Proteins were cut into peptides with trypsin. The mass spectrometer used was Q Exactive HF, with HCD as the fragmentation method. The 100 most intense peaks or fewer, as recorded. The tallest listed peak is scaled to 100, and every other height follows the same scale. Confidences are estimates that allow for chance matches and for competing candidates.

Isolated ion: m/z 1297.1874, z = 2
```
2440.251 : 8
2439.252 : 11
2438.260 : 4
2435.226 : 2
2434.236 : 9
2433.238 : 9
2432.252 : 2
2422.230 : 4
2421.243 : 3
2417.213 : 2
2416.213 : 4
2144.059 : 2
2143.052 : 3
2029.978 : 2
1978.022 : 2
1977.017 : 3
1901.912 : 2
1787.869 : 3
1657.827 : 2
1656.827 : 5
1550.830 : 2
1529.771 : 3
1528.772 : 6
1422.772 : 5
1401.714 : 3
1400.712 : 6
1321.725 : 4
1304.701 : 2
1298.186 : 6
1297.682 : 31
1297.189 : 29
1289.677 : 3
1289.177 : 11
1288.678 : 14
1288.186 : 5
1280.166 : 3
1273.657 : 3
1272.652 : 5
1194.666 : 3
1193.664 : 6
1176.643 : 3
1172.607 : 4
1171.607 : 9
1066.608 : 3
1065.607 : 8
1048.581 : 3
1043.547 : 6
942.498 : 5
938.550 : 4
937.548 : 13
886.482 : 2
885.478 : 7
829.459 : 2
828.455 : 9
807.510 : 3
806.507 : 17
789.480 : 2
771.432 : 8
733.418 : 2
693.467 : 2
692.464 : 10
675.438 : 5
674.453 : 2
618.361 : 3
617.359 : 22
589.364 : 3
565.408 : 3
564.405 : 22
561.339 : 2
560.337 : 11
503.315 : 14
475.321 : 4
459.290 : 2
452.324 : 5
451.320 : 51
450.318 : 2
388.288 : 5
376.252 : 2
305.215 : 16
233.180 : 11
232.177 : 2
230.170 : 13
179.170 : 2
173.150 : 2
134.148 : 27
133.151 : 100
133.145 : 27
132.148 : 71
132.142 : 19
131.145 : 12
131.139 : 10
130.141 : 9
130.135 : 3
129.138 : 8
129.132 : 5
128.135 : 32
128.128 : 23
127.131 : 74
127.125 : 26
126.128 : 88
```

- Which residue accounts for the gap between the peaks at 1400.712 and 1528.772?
  The difference is 128.060, which corresponds to glutamine (Q), residue mass 128.059.

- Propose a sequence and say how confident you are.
  1. (tmtpro)-PTGGPGGGGTQTQQQMNQLK(tmtpro) | almost certain

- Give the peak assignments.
  m/z 451.32: y1+ +K(tmtpro)
m/z 564.41: y2+ +L
m/z 692.46: y3+ +Q
m/z 806.51: y4+ +N
m/z 937.55: y5+ +M
m/z 1065.61: y6+ +Q
m/z 1193.66: y7+ +Q
m/z 1321.73: y8+ +Q
m/z 1422.77: y9+ +T
m/z 1550.83: y10+ +Q
m/z 1977.02: y16+
m/z 503.32: b2+ +(tmtpro)-PT
m/z 560.34: b3+ +G
m/z 617.36: b4+ +G
m/z 771.43: b6+ +PG
m/z 828.46: b7+ +G
m/z 885.48: b8+ +G
m/z 942.50: b9+ +G
m/z 1043.55: b10+ +T
m/z 1171.61: b11+ +Q
m/z 1272.65: b12+ +T
m/z 1400.71: b13+ +Q
m/z 1528.77: b14+ +Q
m/z 1656.83: b15+ +Q
m/z 1787.87: b16+ +M
m/z 1901.91: b17+ +N
m/z 2029.98: b18+ +Q
m/z 2143.05: b19+ +L
m/z 674.45: y3-H2O+
m/z 675.44: y3-NH3+
m/z 789.48: y4-NH3+
m/z 1048.58: y6-NH3+
m/z 1176.64: y7-NH3+
m/z 1304.70: y8-NH3+
m/z 475.32: a2+
m/z 589.36: a4+
m/z 1288.19: prec-H2O++
m/z 1288.68: prec-NH3++
m/z 1297.19: prec++
m/z 305.22: cleaved tag
m/z 126.13: reporter ion
m/z 127.13: reporter ion
m/z 127.13: reporter ion
m/z 128.13: reporter ion
m/z 128.14: reporter ion
m/z 129.13: reporter ion
m/z 129.14: reporter ion
m/z 130.14: reporter ion
m/z 130.14: reporter ion
m/z 131.14: reporter ion
m/z 131.15: reporter ion
m/z 132.14: reporter ion
m/z 132.15: reporter ion
m/z 133.15: reporter ion
m/z 133.15: reporter ion
m/z 134.15: reporter ion
m/z 452.32: y1+ isotope
m/z 561.34: b3+ isotope
m/z 565.41: y2+ isotope
m/z 618.36: b4+ isotope
m/z 693.47: y3+ isotope
m/z 807.51: y4+ isotope
m/z 829.46: b7+ isotope
m/z 886.48: b8+ isotope
m/z 938.55: y5+ isotope
m/z 1066.61: y6+ isotope
m/z 1172.61: b11+ isotope
m/z 1194.67: y7+ isotope
m/z 1273.66: b12+ isotope
m/z 1289.18: prec-NH3++ isotope
m/z 1289.68: prec-NH3++ 2nd isotope
m/z 1297.68: prec++ isotope
m/z 1298.19: prec++ 2nd isotope
m/z 1401.71: b13+ isotope
m/z 1529.77: b14+ isotope
m/z 1657.83: b15+ isotope
m/z 1978.02: y16+ isotope
m/z 2144.06: b19+ isotope

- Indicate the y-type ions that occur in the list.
  y1, y2, y3, y4, y5, y6, y7, y8, y9, y10 and y16.

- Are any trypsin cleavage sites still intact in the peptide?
  No, none.

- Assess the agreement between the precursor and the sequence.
  The expected m/z is 1297.1860, making the error +1.0 ppm.